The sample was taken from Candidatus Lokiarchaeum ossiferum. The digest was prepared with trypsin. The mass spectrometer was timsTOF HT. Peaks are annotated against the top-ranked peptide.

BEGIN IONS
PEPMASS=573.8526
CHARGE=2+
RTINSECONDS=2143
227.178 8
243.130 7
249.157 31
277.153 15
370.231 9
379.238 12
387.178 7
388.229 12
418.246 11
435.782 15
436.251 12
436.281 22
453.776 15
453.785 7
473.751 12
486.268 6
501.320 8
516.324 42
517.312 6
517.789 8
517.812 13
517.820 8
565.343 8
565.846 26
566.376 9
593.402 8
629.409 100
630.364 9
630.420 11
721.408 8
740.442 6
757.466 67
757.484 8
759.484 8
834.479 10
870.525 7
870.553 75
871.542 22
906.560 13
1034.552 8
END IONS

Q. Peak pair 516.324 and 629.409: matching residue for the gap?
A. The residue matching the gap of 113.085 is leucine or isoleucine (L/I), residue mass 113.084.

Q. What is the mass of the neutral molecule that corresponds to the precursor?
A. 1145.691 Da [(m/z − 1.00728) × 2].

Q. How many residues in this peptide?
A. Length: 9 residues.

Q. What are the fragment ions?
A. 516.324 (y4), 629.409 (y5 +L), 757.466 (y6 +Q), 379.238 (y6++), 870.553 (y7 +I), 435.782 (y7++), 517.312 (y8++ +Y), 277.153 (b2 +LY), 740.442 (y6-NH3), 249.157 (a2), 565.343 (p-NH3++)

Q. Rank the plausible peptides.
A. LYIQLVNRK - 99%